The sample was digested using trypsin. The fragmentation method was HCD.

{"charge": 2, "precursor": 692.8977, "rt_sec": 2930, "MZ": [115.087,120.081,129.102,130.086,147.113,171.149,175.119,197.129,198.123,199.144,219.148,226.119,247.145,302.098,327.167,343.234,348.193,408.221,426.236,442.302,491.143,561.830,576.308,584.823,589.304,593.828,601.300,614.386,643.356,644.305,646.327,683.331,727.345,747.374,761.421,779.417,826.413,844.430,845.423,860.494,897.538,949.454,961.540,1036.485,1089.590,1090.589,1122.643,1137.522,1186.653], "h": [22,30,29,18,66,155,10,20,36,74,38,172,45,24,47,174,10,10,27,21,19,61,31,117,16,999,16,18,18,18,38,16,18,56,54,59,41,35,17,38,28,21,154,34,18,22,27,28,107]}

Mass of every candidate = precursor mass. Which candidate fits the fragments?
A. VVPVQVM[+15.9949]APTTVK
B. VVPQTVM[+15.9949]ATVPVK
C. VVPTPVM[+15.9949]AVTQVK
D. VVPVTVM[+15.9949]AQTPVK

B. Matched b and y fragment ions: 6 for A, 12 for B, 6 for C and 7 for D.

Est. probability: 0.99
Annotated peaks: y11^2+ = 593.83, y3 = 343.23, int PQ = 226.12, a2 = 171.15, y9 = 961.54, y11-H2O^2+ = 584.82, y11 = 1186.65, b2 = 199.14, y1 = 147.11, y11-CH4SO^2+ = 561.83, y7 = 761.42, int PQT = 327.17, y8 = 860.49, int PQ-CO = 198.12, y1-H2O = 129.10, y9-CH4SO = 897.54, int VPQT = 426.24, y10 isotope = 1090.59, y4 = 442.30, int VP = 197.13, y10 = 1089.59, int PQTVM[+15.9949]A = 644.31, y12^2+ = 643.36, y1-NH3 = 130.09, y6 = 614.39